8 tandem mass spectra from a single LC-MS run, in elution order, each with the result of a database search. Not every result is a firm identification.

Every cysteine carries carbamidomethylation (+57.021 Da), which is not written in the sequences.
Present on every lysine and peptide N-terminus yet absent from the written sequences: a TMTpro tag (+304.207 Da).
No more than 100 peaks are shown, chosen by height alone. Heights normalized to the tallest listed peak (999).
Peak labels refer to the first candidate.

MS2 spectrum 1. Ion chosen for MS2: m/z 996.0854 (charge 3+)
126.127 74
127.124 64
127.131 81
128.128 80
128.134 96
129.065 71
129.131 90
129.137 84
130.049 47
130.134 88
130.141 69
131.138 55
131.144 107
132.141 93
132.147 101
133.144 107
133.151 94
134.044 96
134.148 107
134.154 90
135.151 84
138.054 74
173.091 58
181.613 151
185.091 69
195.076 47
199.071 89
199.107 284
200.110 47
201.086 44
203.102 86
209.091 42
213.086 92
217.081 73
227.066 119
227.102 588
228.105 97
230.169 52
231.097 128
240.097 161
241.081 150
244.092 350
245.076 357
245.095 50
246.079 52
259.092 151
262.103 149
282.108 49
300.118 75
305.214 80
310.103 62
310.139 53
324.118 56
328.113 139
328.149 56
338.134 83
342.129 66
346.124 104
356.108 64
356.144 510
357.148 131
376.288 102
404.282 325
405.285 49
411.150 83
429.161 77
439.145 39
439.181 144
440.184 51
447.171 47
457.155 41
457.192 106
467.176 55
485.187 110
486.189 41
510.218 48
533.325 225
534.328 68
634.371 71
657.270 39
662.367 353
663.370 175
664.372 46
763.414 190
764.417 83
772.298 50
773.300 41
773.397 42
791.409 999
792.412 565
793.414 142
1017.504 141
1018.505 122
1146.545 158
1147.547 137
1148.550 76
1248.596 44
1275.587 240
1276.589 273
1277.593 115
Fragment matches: none made
Possible sequences: none found

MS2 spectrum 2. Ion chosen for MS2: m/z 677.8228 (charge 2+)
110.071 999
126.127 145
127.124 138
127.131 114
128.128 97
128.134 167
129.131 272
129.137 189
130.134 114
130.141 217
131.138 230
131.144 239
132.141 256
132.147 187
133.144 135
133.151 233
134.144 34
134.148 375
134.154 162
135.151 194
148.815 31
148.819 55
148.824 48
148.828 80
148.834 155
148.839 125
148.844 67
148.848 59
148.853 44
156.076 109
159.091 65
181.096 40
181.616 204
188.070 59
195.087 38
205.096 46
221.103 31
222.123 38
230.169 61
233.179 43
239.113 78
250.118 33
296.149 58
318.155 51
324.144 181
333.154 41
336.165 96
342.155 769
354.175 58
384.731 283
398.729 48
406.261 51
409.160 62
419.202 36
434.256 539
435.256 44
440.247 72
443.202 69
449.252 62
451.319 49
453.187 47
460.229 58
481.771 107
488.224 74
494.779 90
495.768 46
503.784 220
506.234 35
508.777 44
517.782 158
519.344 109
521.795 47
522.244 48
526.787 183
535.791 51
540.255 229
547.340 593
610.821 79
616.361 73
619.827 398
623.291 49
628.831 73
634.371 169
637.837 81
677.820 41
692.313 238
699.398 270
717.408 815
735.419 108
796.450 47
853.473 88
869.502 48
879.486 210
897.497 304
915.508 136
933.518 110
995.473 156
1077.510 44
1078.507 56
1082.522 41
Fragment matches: none made
Possible sequences: not identified

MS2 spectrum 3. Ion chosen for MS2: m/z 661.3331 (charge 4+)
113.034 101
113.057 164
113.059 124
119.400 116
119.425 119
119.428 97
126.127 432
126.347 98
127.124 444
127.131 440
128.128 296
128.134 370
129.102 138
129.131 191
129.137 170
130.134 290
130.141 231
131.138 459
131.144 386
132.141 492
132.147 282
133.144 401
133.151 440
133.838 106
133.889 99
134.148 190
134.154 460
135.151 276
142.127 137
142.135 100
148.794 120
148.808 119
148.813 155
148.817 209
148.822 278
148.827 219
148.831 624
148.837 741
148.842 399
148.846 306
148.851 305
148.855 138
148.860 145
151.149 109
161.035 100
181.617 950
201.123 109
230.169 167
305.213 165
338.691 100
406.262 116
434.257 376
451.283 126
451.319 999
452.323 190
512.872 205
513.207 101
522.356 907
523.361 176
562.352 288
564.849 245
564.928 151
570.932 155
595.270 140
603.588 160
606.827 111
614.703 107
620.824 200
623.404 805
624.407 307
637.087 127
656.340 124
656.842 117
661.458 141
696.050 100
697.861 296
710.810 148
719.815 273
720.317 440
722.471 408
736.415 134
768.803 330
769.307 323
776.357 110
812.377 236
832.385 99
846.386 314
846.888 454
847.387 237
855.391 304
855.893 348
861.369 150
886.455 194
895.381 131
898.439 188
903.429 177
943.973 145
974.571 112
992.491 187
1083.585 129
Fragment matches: none made
Possible sequences: unidentified

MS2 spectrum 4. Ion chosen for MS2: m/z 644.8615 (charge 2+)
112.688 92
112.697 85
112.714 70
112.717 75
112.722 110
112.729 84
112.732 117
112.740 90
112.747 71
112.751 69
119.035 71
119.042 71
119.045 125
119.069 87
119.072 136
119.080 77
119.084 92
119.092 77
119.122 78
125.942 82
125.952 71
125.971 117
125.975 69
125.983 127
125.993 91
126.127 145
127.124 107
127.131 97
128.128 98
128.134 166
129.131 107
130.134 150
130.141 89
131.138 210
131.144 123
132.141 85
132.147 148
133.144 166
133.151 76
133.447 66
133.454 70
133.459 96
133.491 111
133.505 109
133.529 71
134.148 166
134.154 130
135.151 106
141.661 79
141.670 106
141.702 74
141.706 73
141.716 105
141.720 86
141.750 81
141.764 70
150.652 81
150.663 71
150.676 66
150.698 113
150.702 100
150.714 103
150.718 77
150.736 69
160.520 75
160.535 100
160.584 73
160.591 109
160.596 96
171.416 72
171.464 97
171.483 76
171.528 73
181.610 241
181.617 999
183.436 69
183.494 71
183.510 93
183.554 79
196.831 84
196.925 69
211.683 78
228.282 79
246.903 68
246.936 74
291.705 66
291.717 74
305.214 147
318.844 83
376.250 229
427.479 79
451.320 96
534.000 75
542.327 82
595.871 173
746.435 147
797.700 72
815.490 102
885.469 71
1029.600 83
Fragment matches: none made
Possible sequences: no peptide assigned

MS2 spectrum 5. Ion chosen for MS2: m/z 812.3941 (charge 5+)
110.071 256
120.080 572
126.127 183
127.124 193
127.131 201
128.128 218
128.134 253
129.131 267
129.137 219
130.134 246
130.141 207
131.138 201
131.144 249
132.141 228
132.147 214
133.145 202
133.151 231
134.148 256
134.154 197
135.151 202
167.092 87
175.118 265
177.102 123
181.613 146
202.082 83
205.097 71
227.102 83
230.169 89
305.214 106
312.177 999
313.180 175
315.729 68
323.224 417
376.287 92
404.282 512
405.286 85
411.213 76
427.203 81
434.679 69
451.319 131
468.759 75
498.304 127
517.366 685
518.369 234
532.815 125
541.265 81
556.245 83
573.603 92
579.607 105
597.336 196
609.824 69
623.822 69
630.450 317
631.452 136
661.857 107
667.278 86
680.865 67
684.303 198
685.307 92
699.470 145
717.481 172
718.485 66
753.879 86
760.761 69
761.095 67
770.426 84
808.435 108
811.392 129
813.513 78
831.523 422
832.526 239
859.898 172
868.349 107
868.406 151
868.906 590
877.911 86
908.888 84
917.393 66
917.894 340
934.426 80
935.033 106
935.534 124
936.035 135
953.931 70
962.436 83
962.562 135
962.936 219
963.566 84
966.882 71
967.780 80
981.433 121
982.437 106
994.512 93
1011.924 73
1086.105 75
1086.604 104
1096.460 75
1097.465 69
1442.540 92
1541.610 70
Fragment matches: none made
Possible sequences: not identified

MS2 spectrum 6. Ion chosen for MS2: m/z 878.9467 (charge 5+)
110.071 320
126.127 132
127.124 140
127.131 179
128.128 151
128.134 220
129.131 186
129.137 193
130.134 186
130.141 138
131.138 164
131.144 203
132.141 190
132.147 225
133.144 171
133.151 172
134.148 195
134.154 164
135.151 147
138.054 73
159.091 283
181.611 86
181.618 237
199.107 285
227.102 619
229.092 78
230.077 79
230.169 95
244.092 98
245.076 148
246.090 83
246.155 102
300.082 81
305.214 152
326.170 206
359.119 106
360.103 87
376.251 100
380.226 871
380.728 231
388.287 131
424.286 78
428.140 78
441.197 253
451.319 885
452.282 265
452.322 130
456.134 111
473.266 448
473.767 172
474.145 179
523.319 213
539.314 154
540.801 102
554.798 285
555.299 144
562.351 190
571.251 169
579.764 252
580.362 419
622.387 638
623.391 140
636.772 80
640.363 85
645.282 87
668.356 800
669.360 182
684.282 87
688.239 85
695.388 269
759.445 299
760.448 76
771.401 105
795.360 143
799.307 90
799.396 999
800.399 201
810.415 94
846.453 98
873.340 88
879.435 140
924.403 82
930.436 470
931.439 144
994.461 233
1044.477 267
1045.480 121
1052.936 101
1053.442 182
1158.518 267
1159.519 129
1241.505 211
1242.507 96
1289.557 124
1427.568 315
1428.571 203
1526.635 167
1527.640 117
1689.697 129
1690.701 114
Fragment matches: none made
Possible sequences: unassigned

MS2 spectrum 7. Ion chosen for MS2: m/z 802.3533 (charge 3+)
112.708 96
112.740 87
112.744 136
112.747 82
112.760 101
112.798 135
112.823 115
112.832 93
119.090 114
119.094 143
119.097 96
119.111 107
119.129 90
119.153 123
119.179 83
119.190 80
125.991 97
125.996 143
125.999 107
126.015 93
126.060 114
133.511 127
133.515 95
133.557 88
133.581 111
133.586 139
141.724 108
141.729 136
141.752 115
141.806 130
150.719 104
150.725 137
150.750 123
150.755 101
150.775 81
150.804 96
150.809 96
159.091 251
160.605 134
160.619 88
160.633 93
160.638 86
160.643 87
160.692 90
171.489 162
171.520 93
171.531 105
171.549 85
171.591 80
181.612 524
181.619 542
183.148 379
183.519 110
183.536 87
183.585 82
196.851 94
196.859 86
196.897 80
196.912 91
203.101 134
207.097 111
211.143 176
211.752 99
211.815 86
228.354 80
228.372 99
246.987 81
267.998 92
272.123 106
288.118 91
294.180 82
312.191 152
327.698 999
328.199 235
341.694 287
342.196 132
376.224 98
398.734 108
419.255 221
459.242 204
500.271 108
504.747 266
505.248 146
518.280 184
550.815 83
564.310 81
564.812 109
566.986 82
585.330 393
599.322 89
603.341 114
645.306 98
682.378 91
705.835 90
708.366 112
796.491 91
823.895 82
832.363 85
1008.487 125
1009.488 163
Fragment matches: none made
Possible sequences: no confident match

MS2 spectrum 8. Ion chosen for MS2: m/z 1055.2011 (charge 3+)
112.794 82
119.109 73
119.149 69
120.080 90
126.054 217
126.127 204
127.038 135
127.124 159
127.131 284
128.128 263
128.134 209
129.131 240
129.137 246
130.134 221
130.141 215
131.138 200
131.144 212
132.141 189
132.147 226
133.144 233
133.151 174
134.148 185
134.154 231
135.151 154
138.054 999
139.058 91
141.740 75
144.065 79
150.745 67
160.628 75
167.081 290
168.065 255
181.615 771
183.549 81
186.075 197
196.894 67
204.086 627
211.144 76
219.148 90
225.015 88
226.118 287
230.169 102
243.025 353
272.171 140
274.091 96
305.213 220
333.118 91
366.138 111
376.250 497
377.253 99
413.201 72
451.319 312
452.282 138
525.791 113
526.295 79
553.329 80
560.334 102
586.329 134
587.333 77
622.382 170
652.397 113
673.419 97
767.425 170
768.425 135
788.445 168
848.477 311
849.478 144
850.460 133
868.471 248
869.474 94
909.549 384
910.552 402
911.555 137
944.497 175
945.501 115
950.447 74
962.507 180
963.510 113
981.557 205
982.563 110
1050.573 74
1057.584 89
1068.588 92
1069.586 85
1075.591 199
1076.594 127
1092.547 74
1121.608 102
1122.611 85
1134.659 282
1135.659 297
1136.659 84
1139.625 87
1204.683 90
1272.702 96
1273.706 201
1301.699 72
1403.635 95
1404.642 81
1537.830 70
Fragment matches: none made
Possible sequences: no confident match

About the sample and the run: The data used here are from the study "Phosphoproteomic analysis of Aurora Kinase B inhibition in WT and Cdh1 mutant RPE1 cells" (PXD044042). Source organism: Homo sapiens. Recorded for this sample: strain: RPE1; material: cells; tmt mix: wild type and Cdh1 mutant, barasertib and untreated. Protein digestion was performed with trypsin. The spectra come from Orbitrap Eclipse, and fragmentation was by HCD.